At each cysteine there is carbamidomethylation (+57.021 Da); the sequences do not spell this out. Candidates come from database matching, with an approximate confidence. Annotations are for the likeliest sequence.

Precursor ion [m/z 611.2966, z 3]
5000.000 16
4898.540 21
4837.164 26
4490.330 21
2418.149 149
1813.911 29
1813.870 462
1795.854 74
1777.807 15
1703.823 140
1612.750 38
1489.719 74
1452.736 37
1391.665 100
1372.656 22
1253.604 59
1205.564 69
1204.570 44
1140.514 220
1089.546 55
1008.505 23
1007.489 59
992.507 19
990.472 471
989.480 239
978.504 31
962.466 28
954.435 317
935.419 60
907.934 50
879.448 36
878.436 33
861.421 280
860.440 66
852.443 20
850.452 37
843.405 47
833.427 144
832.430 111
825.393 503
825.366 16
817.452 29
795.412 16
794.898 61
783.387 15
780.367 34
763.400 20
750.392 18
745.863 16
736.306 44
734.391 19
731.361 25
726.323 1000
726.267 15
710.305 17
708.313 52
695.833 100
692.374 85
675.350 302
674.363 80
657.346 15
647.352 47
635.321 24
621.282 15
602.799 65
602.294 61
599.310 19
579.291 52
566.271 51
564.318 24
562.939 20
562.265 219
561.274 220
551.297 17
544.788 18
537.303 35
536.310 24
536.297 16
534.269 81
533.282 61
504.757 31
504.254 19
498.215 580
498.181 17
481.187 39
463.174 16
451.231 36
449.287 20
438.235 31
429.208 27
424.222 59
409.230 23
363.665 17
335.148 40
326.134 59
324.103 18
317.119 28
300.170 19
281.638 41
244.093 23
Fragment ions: [(335.148, "y2 +CR"), (498.215, "y3 +Y"), (726.323, "y5 +DI"), (363.665, "y5(2+)"), (825.393, "y6 +V"), (954.435, "y7 +E"), (1140.514, "y8 +W"), (1253.604, "y9 +L"), (695.833, "y10(2+) +H"), (1489.719, "y11 +V"), (794.898, "y12(2+) +V"), (1703.823, "y13 +D"), (244.093, "b2 +QD"), (579.291, "b5 +VVH"), (692.374, "b6 +L"), (878.436, "b7 +W"), (1007.489, "b8 +E"), (504.254, "b8(2+)"), (481.187, "y3-NH3"), (708.313, "y5-H2O"), (1372.656, "y10-H2O"), (843.405, "y13-H2O(2+)"), (326.134, "b3-NH3"), (424.222, "b4-H2O"), (561.274, "b5-H2O"), (562.265, "b5-NH3"), (281.638, "b5-NH3(2+)"), (674.363, "b6-H2O"), (675.350, "b6-NH3"), (860.440, "b7-H2O"), (861.421, "b7-NH3"), (989.480, "b8-H2O"), (990.472, "b8-NH3"), (1089.546, "b9-NH3"), (544.788, "b9-H2O(2+)"), (1204.570, "b10-NH3"), (602.294, "b10-H2O(2+)"), (551.297, "a5"), (850.452, "a7"), (300.170, "int(LW)"), (324.103, "int(YC)"), (449.287, "int(VVHL)"), (451.231, "int(DVVH)"), (536.297, "int(VHLW)"), (566.271, "int(HLWE)"), (602.799, "b10-H2O(2+) 13C")]
Peptide call: QDVVHLWEVDIYCR [very strong]
Modified residues: only the fixed ones; Chemical formula: C82H122N22O24S; Mass error: -2.4 ppm; Bond coverage: 11 of 13; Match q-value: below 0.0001; Order not fixed by the main ion series: D10-I11, C13-R14

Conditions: Organism: Adineta vaga. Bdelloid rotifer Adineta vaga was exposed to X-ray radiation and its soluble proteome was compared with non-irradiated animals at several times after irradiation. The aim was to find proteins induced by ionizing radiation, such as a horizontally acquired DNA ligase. Conditions of this sample: material: whole animal soluble protein extract. Digestion enzyme: trypsin. Measured on timsTOF Pro.